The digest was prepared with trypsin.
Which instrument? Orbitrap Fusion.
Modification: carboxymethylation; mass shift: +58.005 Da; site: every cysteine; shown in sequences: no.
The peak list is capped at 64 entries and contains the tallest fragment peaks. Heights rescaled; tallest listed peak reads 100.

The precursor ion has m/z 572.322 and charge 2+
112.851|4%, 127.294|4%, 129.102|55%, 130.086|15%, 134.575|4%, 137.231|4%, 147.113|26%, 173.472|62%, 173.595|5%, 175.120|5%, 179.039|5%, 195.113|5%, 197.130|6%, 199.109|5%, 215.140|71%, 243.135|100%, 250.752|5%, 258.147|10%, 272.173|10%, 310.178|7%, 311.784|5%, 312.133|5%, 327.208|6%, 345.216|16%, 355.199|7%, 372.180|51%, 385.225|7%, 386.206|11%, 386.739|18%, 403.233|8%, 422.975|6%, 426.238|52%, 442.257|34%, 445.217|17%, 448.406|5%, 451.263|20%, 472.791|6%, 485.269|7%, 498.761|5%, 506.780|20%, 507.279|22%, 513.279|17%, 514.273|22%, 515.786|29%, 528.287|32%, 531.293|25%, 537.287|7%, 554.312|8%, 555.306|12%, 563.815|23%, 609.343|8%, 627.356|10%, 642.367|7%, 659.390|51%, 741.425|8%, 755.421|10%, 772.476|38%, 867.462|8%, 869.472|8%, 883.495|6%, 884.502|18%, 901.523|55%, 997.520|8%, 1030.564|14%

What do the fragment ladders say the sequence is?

In neutral form, the 2+ precursor at m/z 572.322 has a mass of 1142.629 Da.

Start at 19.018 (water plus a proton) and follow the y series from the C-terminus:
y1 147.113: +128.095 = K
y3 403.233: +256.120 = maybe Q + Q
y4 531.293: +128.060 = Q
y5 659.390: +128.097 = K
y6 772.476: +113.086 = L/I
y7 901.523: +129.047 = E
y8 1030.564: +129.041 = E
From the final y ion to the full peptide (MH+): 113.07 = L/I

b series, read from the N-terminus, starting from a proton (1.007):
b2 243.135: +242.128 = possibly E + L/I, or K + N (order not shown)
b3 372.180: +129.045 = E
b4 485.269: +113.089 = L/I
b6 741.425: +256.156 = possibly K + Q (order not shown)
b7 869.472: +128.047 = Q
b8 997.520: +128.048 = Q
Step from the final b ion to the whole peptide (MH+ - H2O): 128.11 = K

The match is LEELKQQQK (calculated mass 1142.630 Da). Note that the steps do not separate L from I.

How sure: very strong
Peak labels: 147.113 (y1); 403.233 (y3); 531.293 (y4); 659.390 (y5); 772.476 (y6); 386.739 (y6++); 901.523 (y7); 451.263 (y7++); 1030.564 (y8); 515.786 (y8++); 243.135 (b2); 372.180 (b3); 485.269 (b4); 741.425 (b6); 869.472 (b7); 997.520 (b8); 129.102 (y1-H2O); 130.086 (y1-NH3); 258.147 (y2-NH3); 385.225 (y3-H2O); 386.206 (y3-NH3); 513.279 (y4-H2O); 514.273 (y4-NH3); 642.367 (y5-NH3); 883.495 (y7-H2O); 884.502 (y7-NH3); 442.257 (y7-H2O++); 506.780 (y8-H2O++); 507.279 (y8-NH3++); 426.238 (b7-H2O++); 215.140 (a2); 563.815 (prec-NH3++)